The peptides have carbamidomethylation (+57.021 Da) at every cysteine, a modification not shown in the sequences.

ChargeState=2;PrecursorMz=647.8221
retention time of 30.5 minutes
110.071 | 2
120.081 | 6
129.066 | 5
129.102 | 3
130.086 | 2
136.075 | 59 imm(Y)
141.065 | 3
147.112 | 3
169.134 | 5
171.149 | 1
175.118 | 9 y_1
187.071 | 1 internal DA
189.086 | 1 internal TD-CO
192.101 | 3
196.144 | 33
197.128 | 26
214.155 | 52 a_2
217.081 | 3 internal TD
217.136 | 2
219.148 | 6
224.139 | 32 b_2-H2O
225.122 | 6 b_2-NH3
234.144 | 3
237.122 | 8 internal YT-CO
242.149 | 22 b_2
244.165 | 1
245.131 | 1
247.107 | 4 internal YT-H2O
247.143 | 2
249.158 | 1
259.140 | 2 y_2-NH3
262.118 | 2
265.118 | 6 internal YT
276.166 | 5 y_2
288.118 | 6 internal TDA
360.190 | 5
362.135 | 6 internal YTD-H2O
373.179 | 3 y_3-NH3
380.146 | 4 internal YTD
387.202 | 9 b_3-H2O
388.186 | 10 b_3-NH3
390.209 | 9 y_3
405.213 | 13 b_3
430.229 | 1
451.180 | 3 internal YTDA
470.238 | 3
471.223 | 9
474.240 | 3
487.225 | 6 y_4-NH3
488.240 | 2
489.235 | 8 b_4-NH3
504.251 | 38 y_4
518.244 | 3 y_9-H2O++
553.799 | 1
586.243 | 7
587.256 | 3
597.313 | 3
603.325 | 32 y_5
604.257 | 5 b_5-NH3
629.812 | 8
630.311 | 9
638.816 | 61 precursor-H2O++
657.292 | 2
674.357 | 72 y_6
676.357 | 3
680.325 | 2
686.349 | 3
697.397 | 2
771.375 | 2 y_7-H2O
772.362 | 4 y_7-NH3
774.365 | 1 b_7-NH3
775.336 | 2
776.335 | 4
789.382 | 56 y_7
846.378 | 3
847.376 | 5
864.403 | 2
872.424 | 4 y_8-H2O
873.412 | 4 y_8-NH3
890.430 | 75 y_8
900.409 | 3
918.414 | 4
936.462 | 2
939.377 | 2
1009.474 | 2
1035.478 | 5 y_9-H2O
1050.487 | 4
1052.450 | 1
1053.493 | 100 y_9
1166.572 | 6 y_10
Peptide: QLYTDAVNNTR
Match probability: 99%
Mods: none | Precursor mass error: -1.3 ppm | Explained intensity: 78% | Protein: Endothelial lipase (LIPG, Q9Y5X9) | Neutral mass: 1293.630 Da

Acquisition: The sample comes from Homo sapiens. Precursors were fragmented using HCD.